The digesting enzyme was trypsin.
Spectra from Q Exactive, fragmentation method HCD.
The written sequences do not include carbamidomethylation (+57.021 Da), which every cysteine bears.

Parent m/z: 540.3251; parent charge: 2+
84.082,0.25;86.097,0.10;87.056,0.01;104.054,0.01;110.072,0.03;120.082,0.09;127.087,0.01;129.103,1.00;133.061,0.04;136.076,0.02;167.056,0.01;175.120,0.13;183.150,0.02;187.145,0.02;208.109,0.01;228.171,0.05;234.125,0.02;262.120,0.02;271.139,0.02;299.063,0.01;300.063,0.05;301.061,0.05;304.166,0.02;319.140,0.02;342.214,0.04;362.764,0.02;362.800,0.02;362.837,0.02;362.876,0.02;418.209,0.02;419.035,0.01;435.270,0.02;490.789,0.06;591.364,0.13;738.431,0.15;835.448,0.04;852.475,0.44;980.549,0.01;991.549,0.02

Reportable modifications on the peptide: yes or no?
No modifications to list.

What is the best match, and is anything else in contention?
VKNFGVFIR
Conf.: near certain, 99%

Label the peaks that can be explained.
imm. K-NH3 at 84.082, imm. L/I at 86.097, imm. N at 87.056, imm. F at 120.082, y1 at 175.120, b2 at 228.171, internal NF-CO at 234.125, internal NF at 262.120, internal FGV at 304.166, internal NFG at 319.140, b3 at 342.214, internal NFGV at 418.209, y3 at 435.270, y8²⁺ at 490.789, y5 at 591.364, y6 at 738.431, y7-NH3 at 835.448, y7 at 852.475

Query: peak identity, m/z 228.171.
Peak m/z 228.171 -> b2: the first 2 residues (VK), charge 1+.